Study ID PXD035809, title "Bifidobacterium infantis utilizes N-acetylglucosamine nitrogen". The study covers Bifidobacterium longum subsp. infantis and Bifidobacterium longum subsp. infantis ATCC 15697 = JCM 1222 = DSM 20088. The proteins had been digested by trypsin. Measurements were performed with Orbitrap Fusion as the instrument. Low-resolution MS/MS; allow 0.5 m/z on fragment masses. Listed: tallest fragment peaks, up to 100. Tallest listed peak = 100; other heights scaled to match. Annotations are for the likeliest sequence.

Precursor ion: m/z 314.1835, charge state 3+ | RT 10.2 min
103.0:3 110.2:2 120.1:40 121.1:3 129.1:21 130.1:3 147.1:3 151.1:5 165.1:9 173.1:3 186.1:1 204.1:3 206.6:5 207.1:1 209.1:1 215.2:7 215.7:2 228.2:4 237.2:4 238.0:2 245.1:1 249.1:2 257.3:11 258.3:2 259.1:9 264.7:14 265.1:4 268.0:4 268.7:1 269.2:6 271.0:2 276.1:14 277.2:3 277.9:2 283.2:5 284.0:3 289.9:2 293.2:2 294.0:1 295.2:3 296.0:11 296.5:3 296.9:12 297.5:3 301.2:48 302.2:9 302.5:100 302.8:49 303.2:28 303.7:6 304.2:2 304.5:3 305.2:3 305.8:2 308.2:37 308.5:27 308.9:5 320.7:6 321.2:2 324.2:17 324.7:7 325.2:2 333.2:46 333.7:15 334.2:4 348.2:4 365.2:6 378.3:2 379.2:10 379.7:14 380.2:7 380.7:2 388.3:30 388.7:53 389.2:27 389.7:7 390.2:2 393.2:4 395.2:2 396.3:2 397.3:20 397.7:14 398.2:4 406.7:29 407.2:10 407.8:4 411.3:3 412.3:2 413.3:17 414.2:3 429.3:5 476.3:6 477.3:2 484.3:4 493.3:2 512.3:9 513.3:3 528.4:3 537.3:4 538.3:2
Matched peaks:
110.2: imm H
120.1: imm F
129.1: y1-18
147.1: y1
204.1: y2
259.1: b2-17
264.7: y5^2
276.1: b2
301.2: y3
308.2: p-18^3
333.2: y6^2
397.3: y7^2
413.3: b3
414.2: b3 M+1
429.3: y4
512.3: b4
513.3: b4 M+1
528.4: y5
Plausible peptides:
1) FQHVKPGK, near certain
Elemental formula: C44H69N13O10
Theoretical neutral mass: 939.5290 Da
Error: -0.4 ppm
Backbone bonds with an ion: 7 of 7
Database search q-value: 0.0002
Protein match: Elongation factor P (efp, B7GPV9)
Residues the ladder does not order: none